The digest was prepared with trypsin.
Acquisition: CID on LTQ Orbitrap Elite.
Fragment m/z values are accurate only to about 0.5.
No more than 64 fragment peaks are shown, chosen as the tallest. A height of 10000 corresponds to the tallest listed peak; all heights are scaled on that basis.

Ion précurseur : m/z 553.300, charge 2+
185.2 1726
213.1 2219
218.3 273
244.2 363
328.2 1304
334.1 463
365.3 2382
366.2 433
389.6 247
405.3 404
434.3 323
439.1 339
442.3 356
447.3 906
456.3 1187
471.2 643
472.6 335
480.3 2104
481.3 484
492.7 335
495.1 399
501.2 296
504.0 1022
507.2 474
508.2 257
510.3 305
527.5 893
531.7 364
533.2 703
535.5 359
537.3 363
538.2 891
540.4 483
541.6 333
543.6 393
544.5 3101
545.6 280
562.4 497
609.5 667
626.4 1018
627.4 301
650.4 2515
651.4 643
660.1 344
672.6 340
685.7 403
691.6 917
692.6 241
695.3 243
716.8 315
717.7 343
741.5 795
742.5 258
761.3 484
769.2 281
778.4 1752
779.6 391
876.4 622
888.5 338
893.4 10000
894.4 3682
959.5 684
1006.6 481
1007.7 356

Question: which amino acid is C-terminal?
Residue: lysine (K).

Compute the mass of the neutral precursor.
1104.585 Da. Working: subtract the proton mass 1.00728 from the m/z, then multiply by 2.

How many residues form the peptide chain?
Residue count: 10.

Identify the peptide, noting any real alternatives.
VLDQVADFAK
Reliability: 99%

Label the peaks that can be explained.
185.2	a2
213.1	b2
218.3	y2
328.2	b3
365.3	y3
366.2	y3 isotope
447.3	y8++
456.3	b4
480.3	y4
481.3	y4 isotope
504.0	y9++
533.2	y5-H2O
537.3	b5-H2O
544.5	parent-H2O++
626.4	b6
627.4	b6 isotope
650.4	y6
651.4	y6 isotope
741.5	b7
742.5	b7 isotope
778.4	y7
779.6	y7 isotope
876.4	y8-NH3
888.5	b8
893.4	y8
894.4	y8 isotope
959.5	b9
1006.6	y9
1007.7	y9 isotope